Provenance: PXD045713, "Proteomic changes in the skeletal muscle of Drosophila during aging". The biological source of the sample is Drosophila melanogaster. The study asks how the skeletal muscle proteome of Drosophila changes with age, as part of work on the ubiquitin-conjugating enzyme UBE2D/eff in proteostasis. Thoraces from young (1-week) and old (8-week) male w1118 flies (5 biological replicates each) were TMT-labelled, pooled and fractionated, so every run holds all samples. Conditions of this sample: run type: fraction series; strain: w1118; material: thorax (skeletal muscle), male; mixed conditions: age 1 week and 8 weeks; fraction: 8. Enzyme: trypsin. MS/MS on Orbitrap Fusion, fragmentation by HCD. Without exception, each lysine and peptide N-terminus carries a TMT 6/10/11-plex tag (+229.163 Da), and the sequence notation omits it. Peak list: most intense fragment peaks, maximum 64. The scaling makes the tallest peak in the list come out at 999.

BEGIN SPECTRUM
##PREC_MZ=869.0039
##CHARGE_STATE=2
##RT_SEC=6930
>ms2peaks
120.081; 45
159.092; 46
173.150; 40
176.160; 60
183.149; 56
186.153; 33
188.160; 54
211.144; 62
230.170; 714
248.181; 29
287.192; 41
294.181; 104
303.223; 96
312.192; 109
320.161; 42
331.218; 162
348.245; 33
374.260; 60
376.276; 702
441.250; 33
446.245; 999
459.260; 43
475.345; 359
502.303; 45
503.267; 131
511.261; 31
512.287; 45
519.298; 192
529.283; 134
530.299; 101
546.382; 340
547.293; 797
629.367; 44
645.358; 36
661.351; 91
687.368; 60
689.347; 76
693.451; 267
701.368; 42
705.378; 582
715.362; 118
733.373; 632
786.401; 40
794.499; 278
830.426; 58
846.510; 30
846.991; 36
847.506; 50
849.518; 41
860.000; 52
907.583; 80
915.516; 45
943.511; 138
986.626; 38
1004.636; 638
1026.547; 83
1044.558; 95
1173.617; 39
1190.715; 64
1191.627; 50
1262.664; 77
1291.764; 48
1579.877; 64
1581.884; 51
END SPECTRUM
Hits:
* TDTWPLTFAVK: 99%
PTMs: only the fixed ones; Theoretical neutral mass: 1735.9915 Da; Matched intensity: 87%; Bonds covered: 10 of 10; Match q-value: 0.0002
Matched peaks: {"y1": 376.276, "y2": 475.345, "y3": 546.382, "y4": 693.451, "y5": 794.499, "y6": 907.583, "y7": 1004.636, "y8": 1190.715, "y9": 1291.764, "b1": 331.218, "b2": 446.245, "b3": 547.293, "b4": 733.373, "b5": 830.426, "b6": 943.511, "b7": 1044.558, "b8": 1191.627, "b9": 1262.664, "y7-H2O": 986.626, "b3-H2O": 529.283, "b4-H2O": 715.362, "b7-H2O": 1026.547, "b8-H2O": 1173.617, "a1": 303.223, "a3": 519.298, "a4": 705.378, "a6": 915.516, "p-H2O++": 860.000, "PL-CO internal": 183.149, "PL internal": 211.144, "PLT-H2O internal": 294.181, "PLT internal": 312.192, "TFA internal": 320.161, "PLTF internal": 459.260, "PLTFA internal": 530.299, "PLTFAV internal": 629.367, "immonium F": 120.081, "immonium W": 159.092, "intact tag": 230.170}